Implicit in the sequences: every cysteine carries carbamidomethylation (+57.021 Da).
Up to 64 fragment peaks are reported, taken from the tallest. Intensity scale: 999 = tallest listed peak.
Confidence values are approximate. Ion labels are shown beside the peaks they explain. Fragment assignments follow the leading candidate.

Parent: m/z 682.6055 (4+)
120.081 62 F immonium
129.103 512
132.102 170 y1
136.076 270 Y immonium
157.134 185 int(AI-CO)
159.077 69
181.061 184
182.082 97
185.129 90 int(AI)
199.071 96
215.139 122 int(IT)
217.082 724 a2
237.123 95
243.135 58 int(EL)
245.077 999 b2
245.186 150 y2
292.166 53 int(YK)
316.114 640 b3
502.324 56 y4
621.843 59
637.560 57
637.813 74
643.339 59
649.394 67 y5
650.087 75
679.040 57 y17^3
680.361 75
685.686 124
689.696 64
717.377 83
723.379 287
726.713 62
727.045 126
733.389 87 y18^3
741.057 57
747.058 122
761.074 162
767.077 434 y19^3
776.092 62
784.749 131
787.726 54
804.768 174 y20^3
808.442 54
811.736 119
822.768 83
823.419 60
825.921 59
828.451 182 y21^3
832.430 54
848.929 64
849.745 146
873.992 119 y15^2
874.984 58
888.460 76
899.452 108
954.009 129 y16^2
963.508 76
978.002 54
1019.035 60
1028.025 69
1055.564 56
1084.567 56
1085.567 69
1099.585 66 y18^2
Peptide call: DEAITYKCPKDREGKSSLFKELL, probability 99%
Modifications: only the fixed ones
Formula: C120H195N31O39S
Monoisotopic mass: 2726.3949 Da
Precursor mass error: -0.7 ppm
Bond coverage: 11 of 22
Specificity: one end was not made by the enzyme
Residues the ladder does not order: D1-E2, P9-L18, K20-E21

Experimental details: The sample was obtained from Trichoplusia ni. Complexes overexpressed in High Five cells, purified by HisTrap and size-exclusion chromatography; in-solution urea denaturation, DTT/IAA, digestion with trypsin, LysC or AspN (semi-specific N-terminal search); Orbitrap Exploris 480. Experimental condition: strain: High Five cells; material: purified recombinant human UBR4/KCMF1/CALM1 complex with copurified insect proteins; extract: HisTrap affinity and size-exclusion purification. The protease used was Asp-N. Instrument: Orbitrap Exploris 480, HCD.